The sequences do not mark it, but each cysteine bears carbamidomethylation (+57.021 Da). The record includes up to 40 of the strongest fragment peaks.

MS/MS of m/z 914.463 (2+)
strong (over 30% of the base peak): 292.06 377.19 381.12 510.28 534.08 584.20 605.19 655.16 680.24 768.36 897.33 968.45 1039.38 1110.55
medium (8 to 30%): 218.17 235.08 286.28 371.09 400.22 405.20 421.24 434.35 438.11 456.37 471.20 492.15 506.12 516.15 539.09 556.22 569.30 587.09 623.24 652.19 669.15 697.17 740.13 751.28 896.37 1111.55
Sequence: LATSTMIAAANYADMKR
Confidence: high
Mods: none | Calculated mass: 1826.9019 Da | Intensity explained: 29% | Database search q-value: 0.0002 | Source protein: Regulatory protein RapK (rapK, O34930) | Location: 174-190 | Protein's organism: Bacillus subtilis
Fragment annotation: b3 or y2-NH3 286.28 | y3 434.35 | b5-H2O 456.37 | b6-H2O 587.09 | b6 605.19 | y7 897.33 | y8 968.45 | y9 1039.38 | y10 1110.55 | y10 isotope 1111.55

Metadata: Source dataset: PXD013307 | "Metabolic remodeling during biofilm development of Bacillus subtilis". This one is from Bacillus subtilis subsp. subtilis NCIB 3610 = ATCC 6051 = DSM 10. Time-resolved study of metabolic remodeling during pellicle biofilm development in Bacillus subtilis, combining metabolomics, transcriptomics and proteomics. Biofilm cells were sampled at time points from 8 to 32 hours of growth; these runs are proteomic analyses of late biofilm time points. Sample conditions: strain: NCIB 3610; material: pellicle biofilm cells; time: 32 h. The proteins underwent trypsin digestion. The peptide ions were fragmented by HCD. The fragment scans are low resolution (about ±0.5 m/z).